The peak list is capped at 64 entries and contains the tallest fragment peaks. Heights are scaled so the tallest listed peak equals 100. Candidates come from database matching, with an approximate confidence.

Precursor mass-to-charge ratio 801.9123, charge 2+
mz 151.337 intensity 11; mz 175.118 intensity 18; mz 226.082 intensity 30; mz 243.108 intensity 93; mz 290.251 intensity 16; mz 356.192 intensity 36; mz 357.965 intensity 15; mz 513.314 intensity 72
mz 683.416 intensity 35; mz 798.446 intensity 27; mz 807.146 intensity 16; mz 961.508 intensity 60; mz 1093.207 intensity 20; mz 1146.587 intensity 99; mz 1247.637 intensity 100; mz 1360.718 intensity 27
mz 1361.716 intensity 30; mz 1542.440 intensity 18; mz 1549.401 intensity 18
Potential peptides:
1. NQLTGQYDAVPAVAR, probability 99%
PTMs: none
Calculated mass: 1601.8162 Da
Precursor mass error: -3.8 ppm
Matched intensity: 85%
Backbone bonds with an ion: 8 of 14
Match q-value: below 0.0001
From protein: Aconitate hydratase A (Fjoh_1952, A5FII8)
Stretches of unproven order: N1-Q2, G5-Q6, A9-V10, P11-A14
Ion assignments: 175.118 y1, 226.082 b2-NH3, 243.108 b2, 356.192 b3, 513.314 y5, 683.416 y7, 798.446 y8, 961.508 y9, 1146.587 y11, 1247.637 y12, 1360.718 y13, 1361.716 y13 13C

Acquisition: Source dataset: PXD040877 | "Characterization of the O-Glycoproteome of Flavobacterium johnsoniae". Species sampled: Flavobacterium johnsoniae UW101. Recorded for this sample: strain: UW101; extract: SDS-PAGE gel bands, trypsin digest. The digest was prepared with trypsin. The instrument was Orbitrap Fusion Lumos.